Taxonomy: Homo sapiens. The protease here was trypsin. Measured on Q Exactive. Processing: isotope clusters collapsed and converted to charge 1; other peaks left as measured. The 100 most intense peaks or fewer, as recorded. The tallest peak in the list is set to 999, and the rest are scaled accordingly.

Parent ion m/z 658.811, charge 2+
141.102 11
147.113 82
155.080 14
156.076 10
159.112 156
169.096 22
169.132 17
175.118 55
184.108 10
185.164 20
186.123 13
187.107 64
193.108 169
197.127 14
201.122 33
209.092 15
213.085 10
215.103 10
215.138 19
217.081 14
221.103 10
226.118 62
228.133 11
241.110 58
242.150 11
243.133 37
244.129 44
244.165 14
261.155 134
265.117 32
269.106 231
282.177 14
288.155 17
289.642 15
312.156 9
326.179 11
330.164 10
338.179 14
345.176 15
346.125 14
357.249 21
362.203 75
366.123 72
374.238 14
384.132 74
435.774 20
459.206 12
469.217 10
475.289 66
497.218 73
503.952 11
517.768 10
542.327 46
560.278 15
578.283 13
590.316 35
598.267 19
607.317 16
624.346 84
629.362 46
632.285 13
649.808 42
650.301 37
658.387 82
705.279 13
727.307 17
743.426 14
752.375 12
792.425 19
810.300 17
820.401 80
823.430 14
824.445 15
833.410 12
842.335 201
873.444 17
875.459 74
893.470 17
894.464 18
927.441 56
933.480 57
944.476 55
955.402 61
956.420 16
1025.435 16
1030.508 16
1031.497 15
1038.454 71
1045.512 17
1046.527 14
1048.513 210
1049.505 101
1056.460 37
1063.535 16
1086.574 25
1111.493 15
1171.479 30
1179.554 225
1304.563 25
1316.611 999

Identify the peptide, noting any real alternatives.
1. HMDITEDLTNK	0.99

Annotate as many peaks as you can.
mz,ion
147.113,y1
261.155,y2
362.203,y3
475.289,y4
590.316,y5
820.401,y7
933.480,y8
1048.513,y9
1179.554,y10
269.106,b2
384.132,b3
497.218,b4
598.267,b5
727.307,b6
842.335,b7
1056.460,b9
244.129,y2-NH3
345.176,y3-NH3
1030.508,y9-H2O
1031.497,y9-NH3
366.123,b3-H2O
1038.454,b9-H2O
241.110,a2
649.808,precursor-H2O(2+)
650.301,precursor-NH3(2+)
1316.611,precursor
197.127,int IT-H2O
215.138,int IT
312.156,int DIT-H2O
330.164,int DIT
346.125,int TED
459.206,int DITE

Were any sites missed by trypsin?
Zero missed sites.

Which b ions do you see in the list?
b2, b3, b4, b5, b6, b7 and b9.

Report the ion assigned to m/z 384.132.
The ion observed at m/z 384.132 is b3. It represents the first 3 residues (HMD), charge 1+.

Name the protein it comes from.
Nucleosome-remodeling factor subunit BPTF (BPTF, Q12830), residues 530 to 540.